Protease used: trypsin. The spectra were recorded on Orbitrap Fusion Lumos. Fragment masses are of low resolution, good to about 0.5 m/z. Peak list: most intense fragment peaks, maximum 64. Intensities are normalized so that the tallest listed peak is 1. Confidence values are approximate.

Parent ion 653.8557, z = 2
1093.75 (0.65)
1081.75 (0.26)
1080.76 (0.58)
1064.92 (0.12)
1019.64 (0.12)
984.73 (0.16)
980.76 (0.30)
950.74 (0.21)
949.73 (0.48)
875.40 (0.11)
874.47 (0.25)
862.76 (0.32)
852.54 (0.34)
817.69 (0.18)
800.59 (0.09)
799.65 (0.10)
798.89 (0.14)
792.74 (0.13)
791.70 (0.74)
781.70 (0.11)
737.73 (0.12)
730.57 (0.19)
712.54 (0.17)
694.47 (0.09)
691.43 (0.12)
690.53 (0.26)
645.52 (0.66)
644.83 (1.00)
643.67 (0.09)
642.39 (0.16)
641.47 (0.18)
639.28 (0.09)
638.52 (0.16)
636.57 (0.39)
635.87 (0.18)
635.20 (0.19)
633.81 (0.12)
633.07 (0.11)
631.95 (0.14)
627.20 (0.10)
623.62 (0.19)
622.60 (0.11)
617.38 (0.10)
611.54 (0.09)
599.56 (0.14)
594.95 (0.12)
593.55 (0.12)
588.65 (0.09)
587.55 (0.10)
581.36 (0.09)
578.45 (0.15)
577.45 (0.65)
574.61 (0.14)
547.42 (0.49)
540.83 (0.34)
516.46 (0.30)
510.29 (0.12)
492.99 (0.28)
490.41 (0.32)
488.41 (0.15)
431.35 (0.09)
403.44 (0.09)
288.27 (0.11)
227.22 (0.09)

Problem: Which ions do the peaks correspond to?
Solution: 288.27 y2 +LR; 403.44 y3 +D; 490.41 y4 +S; 577.45 y5 +S; 690.53 y6 +L; 791.70 y7 +T; 862.76 y8 +A; 949.73 y9 +S; 1080.76 y10 +M; 540.83 y10^2; 227.22 b2 +IL; 516.46 b5 +MSA; 730.57 b7 +TL; 817.69 b8 +S; 1019.64 b10 +SD; 599.56 b6-H2O; 712.54 b7-H2O; 488.41 a5; 644.83 parent-H2O^2; 578.45 y5 13C; 691.43 y6 13C; 792.74 y7 13C; 950.74 y9 13C; 1081.75 y10 13C

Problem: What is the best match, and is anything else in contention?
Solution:
  ILMSATLSSDLR (0.99)

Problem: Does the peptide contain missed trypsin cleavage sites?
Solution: The peptide contains none.

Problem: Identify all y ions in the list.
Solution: y2, y3, y4, y5, y6, y7, y8, y9 and y10.